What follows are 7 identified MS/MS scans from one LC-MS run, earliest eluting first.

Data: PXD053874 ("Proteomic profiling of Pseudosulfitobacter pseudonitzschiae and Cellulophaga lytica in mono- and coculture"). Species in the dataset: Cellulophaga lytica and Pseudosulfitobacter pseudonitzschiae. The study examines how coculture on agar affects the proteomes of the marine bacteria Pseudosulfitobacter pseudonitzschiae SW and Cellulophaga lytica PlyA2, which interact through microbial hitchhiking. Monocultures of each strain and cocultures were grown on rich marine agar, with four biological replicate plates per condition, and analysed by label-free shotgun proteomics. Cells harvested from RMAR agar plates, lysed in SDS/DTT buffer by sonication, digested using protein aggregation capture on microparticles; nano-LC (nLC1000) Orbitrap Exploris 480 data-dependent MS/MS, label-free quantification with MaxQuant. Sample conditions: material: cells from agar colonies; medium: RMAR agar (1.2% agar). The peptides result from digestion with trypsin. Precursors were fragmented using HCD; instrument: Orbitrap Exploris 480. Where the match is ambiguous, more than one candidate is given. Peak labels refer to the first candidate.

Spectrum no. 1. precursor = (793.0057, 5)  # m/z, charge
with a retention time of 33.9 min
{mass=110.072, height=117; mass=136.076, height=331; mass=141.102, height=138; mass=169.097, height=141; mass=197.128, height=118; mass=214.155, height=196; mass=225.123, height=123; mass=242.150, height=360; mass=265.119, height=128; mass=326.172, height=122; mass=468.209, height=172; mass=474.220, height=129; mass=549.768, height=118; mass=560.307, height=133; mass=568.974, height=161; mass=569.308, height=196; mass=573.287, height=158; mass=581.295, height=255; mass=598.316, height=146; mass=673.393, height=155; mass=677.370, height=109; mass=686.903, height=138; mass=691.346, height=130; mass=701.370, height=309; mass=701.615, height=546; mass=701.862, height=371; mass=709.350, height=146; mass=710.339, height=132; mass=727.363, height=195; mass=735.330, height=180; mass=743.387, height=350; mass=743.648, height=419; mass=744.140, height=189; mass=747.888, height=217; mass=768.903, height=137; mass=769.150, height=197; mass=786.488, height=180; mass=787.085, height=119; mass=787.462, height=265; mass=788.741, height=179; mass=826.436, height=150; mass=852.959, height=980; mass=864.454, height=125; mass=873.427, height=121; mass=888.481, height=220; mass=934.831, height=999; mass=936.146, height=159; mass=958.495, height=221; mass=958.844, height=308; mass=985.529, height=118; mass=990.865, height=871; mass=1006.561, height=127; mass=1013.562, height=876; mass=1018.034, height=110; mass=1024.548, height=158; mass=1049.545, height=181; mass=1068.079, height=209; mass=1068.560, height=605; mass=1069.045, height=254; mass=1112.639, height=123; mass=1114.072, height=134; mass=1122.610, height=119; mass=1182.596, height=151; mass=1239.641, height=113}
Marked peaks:
Imm-H 110.07
Imm-Y 136.08
internal PA-CO 141.10
internal PA 169.10
a_2+ 214.16
b_2-NH3+ 225.12
b_2+ 242.15
internal YT 265.12
internal PDI 326.17
b_4-NH3+ 468.21
y_14+++ 568.97
y_14+++ isotope 569.31
b_5-NH3+ 581.30
b_5+ 598.32
y_11++ 691.35
b_6-H2O+ 709.35
b_6-NH3+ 710.34
b_6+ 727.36
y_12++ 747.89
y_21+++ 788.74
y_22+++ 826.44
y_14++ 852.96
y_15++ 888.48
y_25+++ 934.83
y_26+++ 958.50
y_17++ 985.53
y_27+++ 990.87
y_28+++ 1024.55
y_19++ 1049.55
y_20++ 1114.07
y_21++ 1182.60
Assignment: QLENIEYTPAPDIIHEGAGHAPIIANPEYAEYLRR (confidence 0.90)
Likely co-fragmented peptide: STDGLVPAIVQDAATK/2 at m/z 793.42, with b_5+ 474.22, b_6+ 573.29, y_10+ 1013.56, y_11+ 1112.64

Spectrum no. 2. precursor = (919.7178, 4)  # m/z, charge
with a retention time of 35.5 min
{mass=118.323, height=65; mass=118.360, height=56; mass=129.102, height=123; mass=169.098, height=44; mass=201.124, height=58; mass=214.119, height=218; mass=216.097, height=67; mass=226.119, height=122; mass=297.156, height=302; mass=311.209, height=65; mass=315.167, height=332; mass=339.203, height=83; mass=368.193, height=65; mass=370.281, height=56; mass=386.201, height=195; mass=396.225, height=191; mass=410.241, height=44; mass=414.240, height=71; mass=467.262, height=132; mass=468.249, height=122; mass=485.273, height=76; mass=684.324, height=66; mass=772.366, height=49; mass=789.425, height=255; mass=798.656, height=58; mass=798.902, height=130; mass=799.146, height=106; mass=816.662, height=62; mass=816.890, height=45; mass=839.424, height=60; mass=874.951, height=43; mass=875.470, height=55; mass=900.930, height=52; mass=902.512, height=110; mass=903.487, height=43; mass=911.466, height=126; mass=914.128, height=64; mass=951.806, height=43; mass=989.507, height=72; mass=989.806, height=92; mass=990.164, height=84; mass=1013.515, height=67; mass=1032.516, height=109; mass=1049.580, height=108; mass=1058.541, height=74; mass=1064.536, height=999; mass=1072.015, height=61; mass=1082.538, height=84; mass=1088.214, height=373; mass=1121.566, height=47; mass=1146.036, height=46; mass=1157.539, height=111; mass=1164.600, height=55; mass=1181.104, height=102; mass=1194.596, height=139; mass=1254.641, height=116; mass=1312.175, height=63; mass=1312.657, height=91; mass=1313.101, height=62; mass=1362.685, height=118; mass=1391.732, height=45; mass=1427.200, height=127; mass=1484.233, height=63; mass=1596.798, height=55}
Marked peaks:
internal AP 169.10
internal TV 201.12
b_2+ 214.12
internal NT 216.10
internal APG 226.12
b_3-H2O+ 297.16
b_3+ 315.17
internal PGAI 339.20
b_4-H2O+ 396.23
b_4+ 414.24
b_5-H2O+ 467.26
b_5-NH3+ 468.25
b_5+ 485.27
y_8+ 789.43
y_16++ 874.95
y_9+ 902.51
y_27+++ 951.81
y_28+++ 989.51
y_10+ 1049.58
y_31+++ 1064.54
y_32+++ 1088.21
y_11+ 1164.60
y_23++ 1181.10
y_24++ 1254.64
y_25++ 1312.18
y_26++ 1362.69
y_13+ 1391.73
y_27++ 1427.20
Assignment: VNTVAPGAIETDFGGGAVRDNKDLNDFIGSQTALGR (confidence 0.90)

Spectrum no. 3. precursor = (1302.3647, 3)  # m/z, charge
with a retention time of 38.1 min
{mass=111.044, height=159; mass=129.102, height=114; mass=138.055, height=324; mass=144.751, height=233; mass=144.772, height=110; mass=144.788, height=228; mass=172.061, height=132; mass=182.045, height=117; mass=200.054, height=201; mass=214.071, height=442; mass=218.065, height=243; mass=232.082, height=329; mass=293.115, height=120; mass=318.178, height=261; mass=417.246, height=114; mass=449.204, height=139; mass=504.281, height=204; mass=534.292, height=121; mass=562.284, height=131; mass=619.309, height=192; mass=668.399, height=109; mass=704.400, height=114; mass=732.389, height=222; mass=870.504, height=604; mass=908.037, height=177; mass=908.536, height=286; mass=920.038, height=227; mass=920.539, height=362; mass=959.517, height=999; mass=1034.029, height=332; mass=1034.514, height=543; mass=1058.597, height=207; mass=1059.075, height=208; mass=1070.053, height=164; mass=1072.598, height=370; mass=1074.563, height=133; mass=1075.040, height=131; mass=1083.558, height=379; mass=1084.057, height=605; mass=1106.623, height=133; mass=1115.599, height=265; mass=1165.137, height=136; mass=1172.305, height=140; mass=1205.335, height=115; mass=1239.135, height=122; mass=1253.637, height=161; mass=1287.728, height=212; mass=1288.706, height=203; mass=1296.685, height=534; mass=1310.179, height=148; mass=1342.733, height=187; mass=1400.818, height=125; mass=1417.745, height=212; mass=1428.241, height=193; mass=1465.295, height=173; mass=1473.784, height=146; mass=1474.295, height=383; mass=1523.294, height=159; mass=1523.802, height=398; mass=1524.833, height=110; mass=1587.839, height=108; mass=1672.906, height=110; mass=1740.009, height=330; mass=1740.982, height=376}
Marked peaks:
y_1-H2O+ 129.10
b_2+ 293.12
y_3+ 318.18
y_4+ 417.25
b_4+ 449.20
y_5+ 504.28
a_5+ 534.29
b_5+ 562.28
b_6+ 619.31
internal PLEISK 668.40
y_7+ 704.40
b_7+ 732.39
y_17++ 870.50
y_18++ 920.04
y_18++ isotope 920.54
y_10+ 959.52
b_19++ 1034.03
y_11+ 1072.60
b_20-H2O++ 1074.56
b_20-NH3++ 1075.04
b_20++ 1083.56
b_20++ isotope 1084.06
y_13+ 1287.73
precursor-NH3+++ 1296.69
b_13+ 1342.73
y_14+ 1400.82
b_27-NH3++ 1465.30
b_27++ 1473.78
b_27++ isotope 1474.30
y_29++ 1523.29
y_29++ isotope 1523.80
y_17+ 1740.01
Assignment: EYVGLGIKPAKADGNYFQDVPLEISKLPTGSLSVNGK (confidence 0.90)

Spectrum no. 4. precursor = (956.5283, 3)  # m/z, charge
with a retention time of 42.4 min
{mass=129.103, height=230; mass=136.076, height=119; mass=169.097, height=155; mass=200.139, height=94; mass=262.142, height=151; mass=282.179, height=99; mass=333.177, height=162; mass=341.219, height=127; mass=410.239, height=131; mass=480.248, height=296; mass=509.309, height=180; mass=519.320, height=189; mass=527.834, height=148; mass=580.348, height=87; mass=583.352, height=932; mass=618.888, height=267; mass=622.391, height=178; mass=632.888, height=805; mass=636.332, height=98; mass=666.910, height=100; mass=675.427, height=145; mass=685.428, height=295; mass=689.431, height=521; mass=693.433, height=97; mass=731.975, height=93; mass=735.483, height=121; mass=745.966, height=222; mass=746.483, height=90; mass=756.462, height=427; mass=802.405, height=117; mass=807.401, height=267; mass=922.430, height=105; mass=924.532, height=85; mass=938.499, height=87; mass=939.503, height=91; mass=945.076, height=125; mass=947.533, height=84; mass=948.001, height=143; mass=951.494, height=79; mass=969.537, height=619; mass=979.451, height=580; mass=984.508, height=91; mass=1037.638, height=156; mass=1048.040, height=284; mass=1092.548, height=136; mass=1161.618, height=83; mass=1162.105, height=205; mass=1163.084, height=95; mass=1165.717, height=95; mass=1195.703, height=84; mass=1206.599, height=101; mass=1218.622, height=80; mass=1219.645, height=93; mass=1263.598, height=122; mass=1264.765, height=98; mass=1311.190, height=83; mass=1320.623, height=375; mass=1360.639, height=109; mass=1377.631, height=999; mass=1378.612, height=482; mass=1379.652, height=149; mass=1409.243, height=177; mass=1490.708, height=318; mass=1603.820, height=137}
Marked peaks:
y_1-H2O+ 129.10
internal AP 169.10
y_2+ 262.14
internal PAL 282.18
y_3+ 333.18
internal LQV 341.22
internal PALQ 410.24
y_4+ 480.25
internal PALQV 509.31
b_10++ 519.32
b_11++ 583.35
internal PALQVL 622.39
b_12++ 632.89
y_6+ 636.33
b_6+ 685.43
b_13++ 689.43
b_14++ 745.97
b_7+ 756.46
y_17++ 802.41
y_8+ 807.40
y_9+ 922.43
b_19++ 945.08
y_10+ 979.45
b_10+ 1037.64
y_22-NH3++ 1048.04
y_11+ 1092.55
b_11+ 1165.72
y_13+ 1263.60
b_12+ 1264.77
y_27-NH3++ 1311.19
y_14+ 1320.62
y_15-NH3+ 1360.64
y_15+ 1377.63
y_16+ 1490.71
y_17+ 1603.82
Assignment: TKDKLVAPALQVLLGGGNLGDGNGVFADK (confidence 0.99)

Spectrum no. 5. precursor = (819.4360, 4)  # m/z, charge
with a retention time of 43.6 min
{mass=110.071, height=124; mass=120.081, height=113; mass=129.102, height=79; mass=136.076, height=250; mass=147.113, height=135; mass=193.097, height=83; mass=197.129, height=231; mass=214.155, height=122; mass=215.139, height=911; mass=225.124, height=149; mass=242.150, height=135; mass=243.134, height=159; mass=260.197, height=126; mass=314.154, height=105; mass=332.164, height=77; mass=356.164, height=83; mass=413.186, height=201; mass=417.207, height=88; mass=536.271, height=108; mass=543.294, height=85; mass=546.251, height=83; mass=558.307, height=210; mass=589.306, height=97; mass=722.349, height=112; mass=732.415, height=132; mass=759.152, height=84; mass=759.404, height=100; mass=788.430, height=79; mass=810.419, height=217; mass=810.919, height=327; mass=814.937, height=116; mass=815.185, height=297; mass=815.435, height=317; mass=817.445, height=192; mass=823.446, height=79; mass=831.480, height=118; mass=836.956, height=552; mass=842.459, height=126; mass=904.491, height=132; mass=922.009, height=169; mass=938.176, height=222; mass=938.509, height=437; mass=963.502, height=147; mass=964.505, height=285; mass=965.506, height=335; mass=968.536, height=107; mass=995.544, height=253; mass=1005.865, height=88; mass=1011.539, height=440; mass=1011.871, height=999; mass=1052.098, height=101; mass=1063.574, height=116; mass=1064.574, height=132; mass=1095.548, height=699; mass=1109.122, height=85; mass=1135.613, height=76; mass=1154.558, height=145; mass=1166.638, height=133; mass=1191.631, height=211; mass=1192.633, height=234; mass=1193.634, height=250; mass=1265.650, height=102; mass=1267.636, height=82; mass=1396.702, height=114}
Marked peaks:
Imm-H 110.07
Imm-F 120.08
y_1-H2O+ 129.10
Imm-Y 136.08
y_1+ 147.11
a_2+ 215.14
b_2-H2O+ 225.12
b_2+ 243.13
y_2+ 260.20
b_5-H2O+ 546.25
y_14+++ 558.31
y_6+ 732.42
y_13++ 788.43
precursor-H2O++++ 814.94
precursor-NH3++++ 815.19
precursor-NH3++++ isotope 815.44
y_21+++ 823.45
y_7+ 831.48
y_14++ 836.96
y_22+++ 842.46
y_24+++ 904.49
y_16++ 922.01
y_25+++ 938.18
y_25+++ isotope 938.51
y_8+ 968.54
y_17++ 995.54
y_27+++ 1011.54
y_27+++ isotope 1011.87
y_18++ 1052.10
b_11-H2O+ 1154.56
b_12-H2O+ 1267.64
Assignment: EIGYTSVGHDIIFGLPHQTLQHVEETILK (confidence 0.99)
Likely co-fragmented peptide: QLMGLPYLWGGTSSK/2 at m/z 819.43, with b_2+ 242.15, y_6+ 536.27, b_5+ 543.29, y_7+ 722.35, y_10+ 1095.55, y_12+ 1265.65, y_13+ 1396.70

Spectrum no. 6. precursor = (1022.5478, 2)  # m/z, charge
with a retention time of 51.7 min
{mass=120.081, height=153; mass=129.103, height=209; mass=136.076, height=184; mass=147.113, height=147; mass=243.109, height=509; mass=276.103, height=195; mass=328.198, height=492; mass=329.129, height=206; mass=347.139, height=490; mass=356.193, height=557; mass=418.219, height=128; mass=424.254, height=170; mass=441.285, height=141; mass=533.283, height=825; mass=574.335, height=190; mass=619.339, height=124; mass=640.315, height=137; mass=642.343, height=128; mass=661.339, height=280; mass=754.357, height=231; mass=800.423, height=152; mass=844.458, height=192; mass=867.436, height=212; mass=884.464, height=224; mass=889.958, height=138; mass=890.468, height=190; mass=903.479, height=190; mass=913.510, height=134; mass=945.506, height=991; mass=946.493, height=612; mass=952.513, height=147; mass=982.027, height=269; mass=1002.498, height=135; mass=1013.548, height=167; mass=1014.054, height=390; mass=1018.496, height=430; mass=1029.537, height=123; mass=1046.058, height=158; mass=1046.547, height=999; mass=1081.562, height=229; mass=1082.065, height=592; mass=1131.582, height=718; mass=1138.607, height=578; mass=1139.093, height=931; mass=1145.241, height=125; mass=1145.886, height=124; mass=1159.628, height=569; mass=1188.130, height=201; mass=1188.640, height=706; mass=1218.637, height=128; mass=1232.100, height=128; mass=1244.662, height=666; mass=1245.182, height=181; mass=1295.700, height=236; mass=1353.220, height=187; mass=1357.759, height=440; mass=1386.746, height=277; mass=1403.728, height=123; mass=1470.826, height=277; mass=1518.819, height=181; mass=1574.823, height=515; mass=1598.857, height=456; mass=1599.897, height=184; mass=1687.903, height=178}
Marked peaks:
Imm-F 120.08
b_2+ 276.10
b_3-H2O+ 329.13
b_3+ 347.14
y_4-H2O+ 418.22
y_5+ 533.28
y_6+ 661.34
b_8+ 800.42
y_8+ 903.48
b_9+ 913.51
precursor-H2O++ 1013.55
precursor-NH3++ 1014.05
y_9+ 1018.50
y_10+ 1131.58
y_11+ 1244.66
y_12+ 1357.76
y_13+ 1470.83
Assignment: C[+71.0371]TAVGALLILDEIQPGFGR (confidence 0.90)

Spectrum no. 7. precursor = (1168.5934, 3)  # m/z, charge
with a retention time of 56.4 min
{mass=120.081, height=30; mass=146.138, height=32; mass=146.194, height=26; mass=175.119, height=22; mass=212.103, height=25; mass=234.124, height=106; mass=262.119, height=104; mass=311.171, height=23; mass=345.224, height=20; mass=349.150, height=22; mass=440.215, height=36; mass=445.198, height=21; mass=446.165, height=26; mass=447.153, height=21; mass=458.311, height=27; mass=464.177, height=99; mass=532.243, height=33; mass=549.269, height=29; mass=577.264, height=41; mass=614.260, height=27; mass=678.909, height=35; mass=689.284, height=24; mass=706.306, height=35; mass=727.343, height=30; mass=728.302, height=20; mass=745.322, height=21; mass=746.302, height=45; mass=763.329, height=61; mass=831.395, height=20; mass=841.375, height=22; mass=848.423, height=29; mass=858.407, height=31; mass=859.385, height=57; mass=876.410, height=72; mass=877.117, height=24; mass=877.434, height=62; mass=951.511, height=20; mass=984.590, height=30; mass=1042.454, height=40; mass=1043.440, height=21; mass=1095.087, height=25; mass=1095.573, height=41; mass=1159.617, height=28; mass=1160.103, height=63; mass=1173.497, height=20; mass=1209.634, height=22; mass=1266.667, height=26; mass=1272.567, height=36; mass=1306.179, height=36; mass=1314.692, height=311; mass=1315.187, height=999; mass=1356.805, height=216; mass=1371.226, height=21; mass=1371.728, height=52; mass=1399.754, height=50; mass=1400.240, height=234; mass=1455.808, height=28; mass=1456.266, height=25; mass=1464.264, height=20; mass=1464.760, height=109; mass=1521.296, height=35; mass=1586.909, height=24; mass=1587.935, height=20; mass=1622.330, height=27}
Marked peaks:
Imm-F 120.08
y_1+ 175.12
internal PN 212.10
a_2+ 234.12
b_2+ 262.12
internal PNV 311.17
y_3+ 345.22
b_3+ 349.15
internal PNVE 440.22
internal SDLE 445.20
b_4-H2O+ 446.17
b_4-NH3+ 447.15
y_4+ 458.31
b_4+ 464.18
a_5+ 549.27
b_5+ 577.26
internal PNVEC[+71.0371] 614.26
y_12++ 678.91
b_6-NH3+ 689.28
b_6+ 706.31
internal PNVEC[+71.0371]I 727.34
b_7-H2O+ 745.32
b_7-NH3+ 746.30
b_7+ 763.33
a_8+ 848.42
b_8-H2O+ 858.41
b_8-NH3+ 859.39
b_8+ 876.41
y_17++ 951.51
y_9+ 984.59
y_19++ 1095.09
y_20++ 1159.62
y_23-NH3++ 1306.18
y_23++ 1314.69
y_12+ 1356.81
y_24++ 1371.23
y_24++ isotope 1371.73
y_25++ 1399.75
y_26++ 1464.26
y_14+ 1586.91
Assignment: NFSDLEGLPNVEC[+71.0371]IAEDMVPFKNELAVIVAR (confidence 0.90)